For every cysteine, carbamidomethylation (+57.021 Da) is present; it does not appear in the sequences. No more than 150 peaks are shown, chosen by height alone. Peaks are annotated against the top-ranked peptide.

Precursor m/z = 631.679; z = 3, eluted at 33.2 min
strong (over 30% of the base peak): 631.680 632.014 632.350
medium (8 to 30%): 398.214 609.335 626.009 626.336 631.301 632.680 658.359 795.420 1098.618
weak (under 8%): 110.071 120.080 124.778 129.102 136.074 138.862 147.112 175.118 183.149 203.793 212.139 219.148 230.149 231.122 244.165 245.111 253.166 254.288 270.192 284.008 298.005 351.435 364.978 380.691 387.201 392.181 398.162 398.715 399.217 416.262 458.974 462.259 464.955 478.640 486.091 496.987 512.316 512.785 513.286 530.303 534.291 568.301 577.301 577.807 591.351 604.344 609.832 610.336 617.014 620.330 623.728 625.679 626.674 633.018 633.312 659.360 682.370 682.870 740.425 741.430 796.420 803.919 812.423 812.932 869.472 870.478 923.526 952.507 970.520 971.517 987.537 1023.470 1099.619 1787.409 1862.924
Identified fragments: precursor^3 at 631.680 | precursor^3 iso1 at 632.014 | precursor^3 iso2 at 632.350 | y6^2 at 398.214 | y6 at 795.420 | y5 at 658.359 | precursor^3 iso3 at 632.680 | precursor-17^3 at 626.009 | b10-18^2 at 609.335 | b9 at 1098.618 | b6 at 740.425 | b7 at 869.472 | precursor-18^3 at 625.679 | y6^2 iso1 at 398.715 | y9^2 at 577.301 | y6 iso1 at 796.420 | y4 at 530.303 | b9 iso1 at 1099.619 | y1 at 175.118 | b10-18^2 iso1 at 609.832 | y8^2 at 512.785 | b8 at 970.520 | y5 iso1 at 659.360 | H immonium at 110.071 | y7^2 at 462.259 | b6 iso1 at 741.430 | b10-18^2 iso2 at 610.336 | y8^2 iso1 at 513.286 | y9^2 iso1 at 577.807 | b8 iso1 at 971.517 | b8-18 at 952.507 | y13^2 at 812.423 | y13^2 iso1 at 812.932 | b2-17 at 253.166 | b11^2 at 682.370 | b7 iso1 at 870.478 | y13-17^2 at 803.919 | b4 at 512.316 | y9-18^2 at 568.301 | b11^2 iso1 at 682.870 | y3 at 416.262 | y7 at 923.526 | b2 at 270.192 | internal-TK at 230.149 | y6^2 iso2 at 399.217 | internal-TK-18 at 212.139
Assignment: LRLELDETKHQNQLR, very strong, 99%
Modified residues: none; Order taken from the database: L1-R2, L3-E4, L5-D6, Q13-L14

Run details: Origin (species): Homo sapiens. Proteins were subjected to digestion with trypsin. The peptide ions were fragmented by HCD.